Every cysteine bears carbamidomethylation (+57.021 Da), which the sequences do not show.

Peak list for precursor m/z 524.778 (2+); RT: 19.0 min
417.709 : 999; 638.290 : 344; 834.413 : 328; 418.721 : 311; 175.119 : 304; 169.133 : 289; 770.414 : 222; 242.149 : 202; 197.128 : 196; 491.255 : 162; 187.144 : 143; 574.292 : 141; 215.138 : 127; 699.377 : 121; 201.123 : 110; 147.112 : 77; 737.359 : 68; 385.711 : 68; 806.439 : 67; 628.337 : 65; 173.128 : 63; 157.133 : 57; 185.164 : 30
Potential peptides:
1. LTPVM[Oxidation]STAGR | 0.99
PTMs: oxidation on M5 | Chemical formula: C43H77N13O15S | Backbone bonds with an ion: 5 of 9 | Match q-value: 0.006 | Order taken from the database: L1-T2, S6-G9
Fragment assignments:
| m/z | ion |
|---|---|
| 175.119 | y1 |
| 187.144 | a2 |
| 197.128 | b2-H2O |
| 215.138 | b2 |
| 385.711 | y8-CH4SO 2+ |
| 417.709 | y8 2+ |
| 491.255 | y5 |
| 574.292 | y6-CH4SO |
| 638.290 | y6 |
| 737.359 | y7 |
| 770.414 | y8-CH4SO |
| 834.413 | y8 |

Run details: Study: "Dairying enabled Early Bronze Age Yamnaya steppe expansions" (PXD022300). Ancient dental calculus from individuals of the western Eurasian steppe, from the Eneolithic to the Late Bronze Age, was analysed by shotgun palaeoproteomics. The aim was to detect dietary milk proteins and their animal source, and to test whether dairying began at the start of the Early Bronze Age. Each run is one individual's calculus extract. Experimental condition: organism: Homo sapiens; material: dental calculus (ancient). Proteins were subjected to digestion with trypsin. The mass spectrometer used for acquisition was Q Exactive HF.